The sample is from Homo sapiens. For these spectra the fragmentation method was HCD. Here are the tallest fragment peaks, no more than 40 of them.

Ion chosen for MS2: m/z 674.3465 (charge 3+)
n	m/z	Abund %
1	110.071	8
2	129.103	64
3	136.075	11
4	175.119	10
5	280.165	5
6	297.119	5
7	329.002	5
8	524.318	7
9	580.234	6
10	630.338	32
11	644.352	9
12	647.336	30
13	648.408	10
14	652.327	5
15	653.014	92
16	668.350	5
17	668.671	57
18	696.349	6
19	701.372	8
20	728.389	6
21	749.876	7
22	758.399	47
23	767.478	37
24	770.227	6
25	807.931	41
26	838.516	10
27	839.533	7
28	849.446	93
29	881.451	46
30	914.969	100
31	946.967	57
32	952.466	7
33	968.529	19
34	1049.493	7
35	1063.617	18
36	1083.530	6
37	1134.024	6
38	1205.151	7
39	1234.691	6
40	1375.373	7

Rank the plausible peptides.
KMM[Oxidation]VNNYRPLQPLMNR
Conf.: secure

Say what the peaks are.
y1+ 175.119, y5+ 630.338, y6+ 758.399, y8+ 968.529, y10++ 644.352, y11++ 701.372, y13++ 807.931, y14++ 881.451, y15++ 946.967, b11++ 696.349, y12-NH3++ 749.876, y14-CH4SO++ 849.446, y15-CH4SO++ 914.969, prec-CH4SO+++ 653.014, prec-NH3+++ 668.671, immonium Y 136.075

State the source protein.
Carbonic anhydrase 5A, mitochondrial (CA5A, P35218), residues 275 to 290.

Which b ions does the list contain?
b11.

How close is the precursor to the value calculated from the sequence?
+0.4 ppm, based on a calculated m/z of 674.3462.